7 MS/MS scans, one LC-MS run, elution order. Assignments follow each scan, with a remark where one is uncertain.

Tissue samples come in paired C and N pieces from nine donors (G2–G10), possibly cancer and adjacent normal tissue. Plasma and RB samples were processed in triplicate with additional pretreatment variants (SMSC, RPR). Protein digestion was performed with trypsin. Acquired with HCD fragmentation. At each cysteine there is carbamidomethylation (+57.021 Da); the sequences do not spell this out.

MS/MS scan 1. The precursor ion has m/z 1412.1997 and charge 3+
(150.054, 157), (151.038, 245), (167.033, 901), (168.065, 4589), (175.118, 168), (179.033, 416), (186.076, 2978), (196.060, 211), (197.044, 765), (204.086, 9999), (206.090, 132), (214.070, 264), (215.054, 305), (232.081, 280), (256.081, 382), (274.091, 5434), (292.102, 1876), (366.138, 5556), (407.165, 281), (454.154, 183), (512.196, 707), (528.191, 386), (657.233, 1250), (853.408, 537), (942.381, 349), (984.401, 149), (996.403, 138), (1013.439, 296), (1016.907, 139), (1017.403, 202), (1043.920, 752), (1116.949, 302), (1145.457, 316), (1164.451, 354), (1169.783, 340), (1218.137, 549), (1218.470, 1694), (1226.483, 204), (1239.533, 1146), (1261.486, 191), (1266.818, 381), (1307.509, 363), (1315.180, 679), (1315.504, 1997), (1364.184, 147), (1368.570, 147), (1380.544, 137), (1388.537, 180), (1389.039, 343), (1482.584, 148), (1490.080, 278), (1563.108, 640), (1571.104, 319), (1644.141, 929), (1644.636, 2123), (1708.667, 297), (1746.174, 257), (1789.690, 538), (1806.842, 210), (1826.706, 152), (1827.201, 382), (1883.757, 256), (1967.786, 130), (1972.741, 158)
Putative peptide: GPN(HexNAc4Hex5Fuc1NeuAc2)CSEPECPGNCHLR
P(correct): 90%
Alternative assignments: none found
PTMs: an N-glycan of composition HexNAc4Hex5Fuc1NeuAc2 on N3 | Precursor error: -0.9 ppm | Cleavages seen: 5 of 15 | Residues whose order the peaks leave open: G1-S5, P7-E8, P10-L15
Peak annotations: 168.065 = ox HexNAc-2H2O, 175.118 = y1, 186.076 = ox HexNAc-H2O, 204.086 = ox HexNAc, 274.091 = ox NeuAc-H2O, 292.102 = ox NeuAc, 366.138 = ox HexHexNAc, 512.196 = ox HexHexNAcFuc, 528.191 = ox Hex2HexNAc, 657.233 = ox HexHexNAcNeuAc, 853.408 = y7, 942.381 = Y0++, 996.403 = y8-NH3, 1013.439 = y8, 1043.920 = Y1++, 1116.949 = Y1+Fuc++, 1145.457 = Y2++, 1226.483 = Y3++, 1239.533 = y10, 1307.509 = Y4++, 1368.570 = y11, 1388.537 = Y5++, 1389.039 = Y5++ iso1, 1883.757 = Y0

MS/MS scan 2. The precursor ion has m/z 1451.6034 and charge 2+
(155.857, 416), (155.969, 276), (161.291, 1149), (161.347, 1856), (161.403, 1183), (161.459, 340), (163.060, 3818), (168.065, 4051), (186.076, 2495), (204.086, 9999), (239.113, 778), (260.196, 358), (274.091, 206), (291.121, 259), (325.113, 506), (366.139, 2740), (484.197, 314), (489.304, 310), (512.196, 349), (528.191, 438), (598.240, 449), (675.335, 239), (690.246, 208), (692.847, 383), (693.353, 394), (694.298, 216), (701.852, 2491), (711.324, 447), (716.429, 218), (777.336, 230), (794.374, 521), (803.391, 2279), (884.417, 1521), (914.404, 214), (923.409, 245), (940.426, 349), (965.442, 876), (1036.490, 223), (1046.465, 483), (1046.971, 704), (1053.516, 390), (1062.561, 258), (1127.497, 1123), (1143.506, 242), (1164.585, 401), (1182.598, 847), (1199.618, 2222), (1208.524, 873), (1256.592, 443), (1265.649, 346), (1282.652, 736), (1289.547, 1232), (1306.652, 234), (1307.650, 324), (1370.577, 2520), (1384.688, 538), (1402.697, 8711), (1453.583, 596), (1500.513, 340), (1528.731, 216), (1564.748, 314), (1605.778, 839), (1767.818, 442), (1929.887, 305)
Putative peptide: HTNMN(HexNAc2Hex8)LTQLK
P(correct): 90%
Alternative assignments: none found
PTMs: an N-glycan of composition HexNAc2Hex8 on N5 | Precursor error: -0.7 ppm | Cleavages seen: 7 of 9 | Residues whose order the peaks leave open: N3-M4, T7-Q8
Peak annotations: 168.065 = ox HexNAc-2H2O, 186.076 = ox HexNAc-H2O, 204.086 = ox HexNAc, 239.113 = b2, 260.196 = y2, 366.139 = ox HexHexNAc, 484.197 = b4, 489.304 = y4, 528.191 = ox Hex2HexNAc, 598.240 = b5, 694.298 = b6-NH3, 701.852 = Y1++, 711.324 = b6, 716.429 = y6, 803.391 = Y2++, 884.417 = Y3++, 923.409 = b8-NH3, 940.426 = b8, 965.442 = Y4++, 1036.490 = b9-NH3, 1046.465 = Y5++, 1046.971 = Y5++ iso1, 1053.516 = b9, 1062.561 = y9, 1199.618 = Y0, 1402.697 = Y1, 1605.778 = Y2, 1767.818 = Y3, 1929.887 = Y4

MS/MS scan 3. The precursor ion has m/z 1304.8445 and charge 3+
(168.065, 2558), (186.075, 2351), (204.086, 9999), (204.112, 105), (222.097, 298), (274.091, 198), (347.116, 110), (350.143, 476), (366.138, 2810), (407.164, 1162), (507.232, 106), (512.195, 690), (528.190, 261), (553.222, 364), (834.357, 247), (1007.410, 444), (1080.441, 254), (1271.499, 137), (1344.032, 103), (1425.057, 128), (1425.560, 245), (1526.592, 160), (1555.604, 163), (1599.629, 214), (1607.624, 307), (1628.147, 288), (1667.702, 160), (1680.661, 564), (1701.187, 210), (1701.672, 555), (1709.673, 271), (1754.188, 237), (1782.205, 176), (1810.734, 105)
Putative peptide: unassigned

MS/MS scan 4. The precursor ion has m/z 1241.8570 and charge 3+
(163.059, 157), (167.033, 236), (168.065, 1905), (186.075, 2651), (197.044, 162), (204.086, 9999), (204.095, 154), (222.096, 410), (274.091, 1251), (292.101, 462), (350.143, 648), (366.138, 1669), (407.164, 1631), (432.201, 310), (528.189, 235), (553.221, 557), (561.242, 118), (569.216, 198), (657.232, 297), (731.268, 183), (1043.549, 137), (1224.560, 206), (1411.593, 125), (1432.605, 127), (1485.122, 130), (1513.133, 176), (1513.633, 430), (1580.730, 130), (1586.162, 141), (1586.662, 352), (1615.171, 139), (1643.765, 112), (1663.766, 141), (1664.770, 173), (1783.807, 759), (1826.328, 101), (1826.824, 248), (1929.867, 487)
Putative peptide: unassigned

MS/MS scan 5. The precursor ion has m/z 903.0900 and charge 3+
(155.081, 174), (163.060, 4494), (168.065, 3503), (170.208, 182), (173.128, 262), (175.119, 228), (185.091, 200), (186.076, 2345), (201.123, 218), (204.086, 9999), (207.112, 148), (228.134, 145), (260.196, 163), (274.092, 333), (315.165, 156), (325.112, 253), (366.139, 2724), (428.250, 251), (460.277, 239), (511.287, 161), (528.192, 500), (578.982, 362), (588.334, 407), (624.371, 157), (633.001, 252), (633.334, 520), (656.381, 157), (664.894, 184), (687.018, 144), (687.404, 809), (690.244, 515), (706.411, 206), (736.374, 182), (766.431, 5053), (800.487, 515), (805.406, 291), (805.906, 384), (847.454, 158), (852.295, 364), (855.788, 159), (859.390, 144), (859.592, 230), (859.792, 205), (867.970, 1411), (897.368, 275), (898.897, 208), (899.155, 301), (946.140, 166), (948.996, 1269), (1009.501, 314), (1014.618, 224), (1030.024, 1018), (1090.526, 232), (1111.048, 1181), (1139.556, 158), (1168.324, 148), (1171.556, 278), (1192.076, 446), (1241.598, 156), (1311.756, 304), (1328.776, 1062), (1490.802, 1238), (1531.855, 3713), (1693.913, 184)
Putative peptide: ISN(HexNAc2Hex6)LTIVQAEIK
P(correct): 90%
Alternative assignments: none found
PTMs: an N-glycan of composition HexNAc2Hex6 on N3 | Precursor error: +0.5 ppm | Cleavages seen: 8 of 11 | Residues whose order the peaks leave open: I1-S2, A9-E10, I11-K12
Peak annotations: 168.065 = ox HexNAc-2H2O, 173.128 = a2, 186.076 = ox HexNAc-H2O, 201.123 = b2, 204.086 = ox HexNAc, 228.134 = internal NL, 260.196 = y2, 315.165 = b3, 366.139 = ox HexHexNAc, 428.250 = b4, 460.277 = y4, 511.287 = b5-H2O, 528.192 = ox Hex2HexNAc, 578.982 = Y2+++, 588.334 = y5, 624.371 = b6-H2O, 633.001 = Y3+++, 633.334 = Y3+++ iso1, 664.894 = Y0++, 687.018 = Y4+++, 687.404 = y6, 766.431 = Y1++, 800.487 = y7, 867.970 = Y2++, 948.996 = Y3++, 1014.618 = y9, 1030.024 = Y4++, 1111.048 = Y5++, 1328.776 = Y0, 1531.855 = Y1

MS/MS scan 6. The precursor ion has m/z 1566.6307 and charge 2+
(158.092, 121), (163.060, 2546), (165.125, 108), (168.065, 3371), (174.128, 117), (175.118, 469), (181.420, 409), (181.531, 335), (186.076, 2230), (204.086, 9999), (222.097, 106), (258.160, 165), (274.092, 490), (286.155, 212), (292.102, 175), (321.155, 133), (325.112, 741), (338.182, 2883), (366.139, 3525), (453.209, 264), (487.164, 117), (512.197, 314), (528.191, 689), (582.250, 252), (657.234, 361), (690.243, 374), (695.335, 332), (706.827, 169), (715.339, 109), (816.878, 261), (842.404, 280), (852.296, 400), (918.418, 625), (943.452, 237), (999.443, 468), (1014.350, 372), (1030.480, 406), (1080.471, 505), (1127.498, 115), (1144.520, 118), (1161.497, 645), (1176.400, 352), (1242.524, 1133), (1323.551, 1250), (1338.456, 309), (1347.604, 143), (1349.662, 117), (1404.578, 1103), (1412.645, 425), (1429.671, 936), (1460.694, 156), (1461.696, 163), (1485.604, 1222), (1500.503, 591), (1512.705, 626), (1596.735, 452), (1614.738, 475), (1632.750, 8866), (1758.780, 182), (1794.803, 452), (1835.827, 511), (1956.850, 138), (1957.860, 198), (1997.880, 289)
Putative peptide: VWNSTFIEDYR with an N-glycan of about 1703 Da, composition not settled
P(correct): 90%
Alternative assignments: none found
Peak annotations: 158.092 = y1-NH3, 168.065 = ox HexNAc-2H2O, 175.118 = y1, 186.076 = ox HexNAc-H2O, 204.086 = ox HexNAc, 258.160 = a2, 286.155 = b2, 321.155 = y2-NH3, 338.182 = y2, 366.139 = ox HexHexNAc, 453.209 = y3, 528.191 = ox Hex2HexNAc, 582.250 = y4, 695.335 = y5, 715.339 = Y0++, 816.878 = Y1++, 842.404 = y6, 918.418 = Y2++, 943.452 = y7, 999.443 = Y3++, 1030.480 = y8, 1080.471 = Y4++, 1127.498 = y9-NH3, 1144.520 = y9, 1161.497 = Y5++, 1429.671 = Y0, 1632.750 = Y1, 1835.827 = Y2, 1997.880 = Y3

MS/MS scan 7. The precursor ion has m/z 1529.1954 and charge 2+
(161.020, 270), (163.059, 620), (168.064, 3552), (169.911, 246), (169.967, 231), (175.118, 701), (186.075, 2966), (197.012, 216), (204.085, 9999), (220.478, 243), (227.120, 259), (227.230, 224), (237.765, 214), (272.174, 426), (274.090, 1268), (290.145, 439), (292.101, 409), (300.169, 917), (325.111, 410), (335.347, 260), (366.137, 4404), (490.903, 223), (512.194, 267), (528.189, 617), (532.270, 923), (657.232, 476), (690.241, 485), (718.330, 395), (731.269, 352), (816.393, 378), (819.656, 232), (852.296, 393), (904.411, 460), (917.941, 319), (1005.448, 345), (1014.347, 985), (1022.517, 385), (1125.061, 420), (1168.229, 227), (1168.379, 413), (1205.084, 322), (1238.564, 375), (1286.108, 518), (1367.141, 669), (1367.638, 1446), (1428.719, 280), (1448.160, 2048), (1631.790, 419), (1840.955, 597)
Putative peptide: LWLPVNLTWADLEDR carrying about 1216 Da of N-glycan of unsettled composition
P(correct): 90%
Alternative assignments: none found
Peak annotations: 168.064 = ox HexNAc-2H2O, 175.118 = y1, 186.075 = ox HexNAc-H2O, 204.085 = ox HexNAc, 272.174 = a2, 290.145 = y2, 300.169 = b2, 366.137 = ox HexHexNAc, 528.189 = ox Hex2HexNAc, 532.270 = y4, 718.330 = y6, 904.411 = y7, 1022.517 = Y1++, 1205.084 = Y3++, 1286.108 = Y4++, 1367.141 = Y5++, 1367.638 = Y5++ iso1, 1840.955 = Y0